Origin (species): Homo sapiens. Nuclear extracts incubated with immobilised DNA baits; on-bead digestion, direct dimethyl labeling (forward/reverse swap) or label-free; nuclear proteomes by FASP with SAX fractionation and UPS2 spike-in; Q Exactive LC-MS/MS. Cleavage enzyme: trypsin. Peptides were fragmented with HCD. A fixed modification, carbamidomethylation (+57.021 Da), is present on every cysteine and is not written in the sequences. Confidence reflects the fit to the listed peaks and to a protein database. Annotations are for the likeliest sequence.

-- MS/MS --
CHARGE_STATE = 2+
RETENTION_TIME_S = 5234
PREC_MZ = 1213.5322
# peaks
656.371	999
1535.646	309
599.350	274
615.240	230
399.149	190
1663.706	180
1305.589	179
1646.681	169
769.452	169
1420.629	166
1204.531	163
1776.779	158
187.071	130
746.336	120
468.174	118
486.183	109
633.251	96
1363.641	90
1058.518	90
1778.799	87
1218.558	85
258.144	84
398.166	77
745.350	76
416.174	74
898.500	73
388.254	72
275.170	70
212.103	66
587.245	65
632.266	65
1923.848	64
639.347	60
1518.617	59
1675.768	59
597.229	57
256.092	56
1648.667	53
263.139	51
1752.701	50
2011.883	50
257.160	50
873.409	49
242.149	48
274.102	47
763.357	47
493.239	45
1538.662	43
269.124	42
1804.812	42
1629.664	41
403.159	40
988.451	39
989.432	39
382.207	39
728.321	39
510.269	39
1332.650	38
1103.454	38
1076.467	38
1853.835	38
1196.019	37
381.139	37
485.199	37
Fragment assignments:
y(2)	275.170
y(3)	388.254
y(5)	599.350
y(6)	656.371
y(7)	769.452
y(8)	898.500
y(9)	1058.518
y(10)	1218.558
y(11)	1305.589
y(12)	1420.629
y(13)	1535.646
y(14)	1663.706
y(15)	1776.779
y(16)	1923.848
b(4)	416.174
b(7)	763.357
y(2)-H2O	257.160
y(2)-NH3	258.144
y(6)-NH3	639.347
y(13)-NH3	1518.617
y(14)-NH3	1646.681
b(2)-H2O	212.103
b(3)-H2O	269.124
b(4)-H2O	398.166
b(4)-NH3	399.149
b(5)-H2O	485.199
b(5)-NH3	486.183
b(6)-H2O	632.266
b(6)-NH3	633.251
b(7)-H2O	745.350
b(7)-NH3	746.336
b(8)-H2O	873.409
b(9)-H2O	988.451
b(9)-NH3	989.432
b(10)-H2O	1103.454
b(15)-H2O	1752.701
precursor-H2O++	1204.531
internal-GE	187.071
internal-LQ	242.149
internal-GES-H2O	256.092
internal-GES	274.102
internal-IGPN	382.207
Peptide call: QTGESFLQDDSCCEIGPNLQK (high, 99%)
PTMs: only the fixed ones
Molecular formula: C99H156N28O39S2
Theoretical neutral mass: 2425.0526 Da
Precursor mass error: -1.1 ppm
Explained intensity: 79%
Backbone bonds with an ion: 15 of 20
Protein match: Probable JmjC domain-containing histone demethylation protein 2C (JMJD1C, Q15652)
Protein positions: 1710-1730
Protein's organism: Homo sapiens
Order not fixed by the main ion series: Q1-E4, P17-N18, Q20-K21